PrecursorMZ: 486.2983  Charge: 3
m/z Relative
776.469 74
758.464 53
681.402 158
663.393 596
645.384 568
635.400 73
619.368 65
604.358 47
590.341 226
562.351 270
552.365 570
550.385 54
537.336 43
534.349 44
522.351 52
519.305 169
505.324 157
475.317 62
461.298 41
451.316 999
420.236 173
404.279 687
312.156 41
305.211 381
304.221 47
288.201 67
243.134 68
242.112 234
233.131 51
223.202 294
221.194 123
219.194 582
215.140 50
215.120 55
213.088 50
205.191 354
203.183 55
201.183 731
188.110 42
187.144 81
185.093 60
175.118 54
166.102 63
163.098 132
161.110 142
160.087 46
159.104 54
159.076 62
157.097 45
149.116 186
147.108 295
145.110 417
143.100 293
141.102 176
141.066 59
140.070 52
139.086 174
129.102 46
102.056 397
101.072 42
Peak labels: y(1) at 451.316, y(2) at 552.365, y(3) at 681.402, b(1) at 404.279, b(2) at 505.324, b(3) at 562.351, b(4) at 663.393, b(5) at 776.469, b(4)-H2O at 645.384, b(5)-H2O at 758.464, a(3) at 534.349, a(4) at 635.400, E immonium at 102.056, tag ion at 305.211
Rank 1: [iTRAQ8plex]-VTGTLETK[iTRAQ8plex] [99%]
PTMs: an iTRAQ 8-plex tag on the N-terminus and an iTRAQ 8-plex tag on K8; Elemental formula: C50[13C]14H113N15[15N]2O20; Calculated monoisotopic mass: 1455.8758 Da; Precursor error: -1.9 ppm; Bonds covered: 7 of 7; Stretches of unproven order: none

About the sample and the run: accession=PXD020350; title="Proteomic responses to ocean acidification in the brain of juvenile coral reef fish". This sample is of Acanthochromis polyacanthus origin. Conditions of this sample: material: whole brain; time: juvenile, 5 weeks old; extract: protein, tryptic peptides, SCX fractionated; mixed channels: control and elevated CO2 (short-term, long-term, inter-generational) for sensitive and tolerant parental phenotypes. Digestion protease: trypsin. Which instrument? Q Exactive HF.